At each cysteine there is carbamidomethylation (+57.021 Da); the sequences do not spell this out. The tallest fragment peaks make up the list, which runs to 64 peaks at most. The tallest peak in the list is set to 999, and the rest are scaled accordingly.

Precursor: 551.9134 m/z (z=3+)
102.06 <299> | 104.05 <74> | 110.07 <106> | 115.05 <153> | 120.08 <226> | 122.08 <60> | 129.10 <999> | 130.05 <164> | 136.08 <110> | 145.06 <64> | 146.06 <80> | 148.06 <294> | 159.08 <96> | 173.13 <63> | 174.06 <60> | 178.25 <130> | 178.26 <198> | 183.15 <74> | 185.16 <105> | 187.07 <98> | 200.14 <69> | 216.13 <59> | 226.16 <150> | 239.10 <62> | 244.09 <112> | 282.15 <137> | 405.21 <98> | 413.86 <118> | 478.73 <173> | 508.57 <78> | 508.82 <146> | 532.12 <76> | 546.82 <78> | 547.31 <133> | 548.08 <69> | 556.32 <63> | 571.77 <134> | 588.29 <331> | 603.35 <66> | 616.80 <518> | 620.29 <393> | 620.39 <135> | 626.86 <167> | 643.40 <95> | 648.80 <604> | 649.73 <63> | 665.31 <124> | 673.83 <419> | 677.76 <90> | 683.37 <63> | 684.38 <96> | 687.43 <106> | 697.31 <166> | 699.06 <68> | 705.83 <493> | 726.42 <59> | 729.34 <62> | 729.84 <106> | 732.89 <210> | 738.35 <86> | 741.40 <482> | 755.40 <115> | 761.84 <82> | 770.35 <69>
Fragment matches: 102.06 -> imm(E); 104.05 -> imm(M); 115.05 -> b_2; 120.08 -> imm(F); 130.05 -> y_1-H2O; 148.06 -> y_1; 244.09 -> b_3; 405.21 -> y_6^2; 478.73 -> y_7^2; 571.77 -> y_8^2; 588.29 -> y_9-CH4SO^2; 616.80 -> y_10-CH4SO^2; 620.29 -> y_9^2; 648.80 -> y_10^2; 673.83 -> y_11-CH4SO^2; 697.31 -> y_11-NH3^2; 705.83 -> y_11^2; 738.35 -> y_12-CH4SO^2; 761.84 -> y_12-NH3^2; 770.35 -> y_12^2
Plausible peptides:
  GGENGPWM[Oxidation]RFMRAE, probability 0.75
  GGENGPWMRFM[Oxidation]RAE, probability 0.20
Protein: Acyl-CoA dehydrogenase family member 10 (ACAD10, Q6JQN1)
Position in protein: 82-95
Organism: Homo sapiens

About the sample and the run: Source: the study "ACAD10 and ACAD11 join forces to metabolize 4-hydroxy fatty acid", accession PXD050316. The sample under study is from Homo sapiens. HA/SBP-tagged ACAD10 affinity-purified from HepG2 lysate with anti-HA or streptavidin beads; S-Trap digestion with trypsin/LysC; nano-LC reversed-phase C18 gradient; Orbitrap Fusion Lumos DDA with HCD, Orbitrap MS1/MS2; Proteome Discoverer Sequest search. Mass spectrometer Orbitrap Fusion Lumos, fragmentation HCD.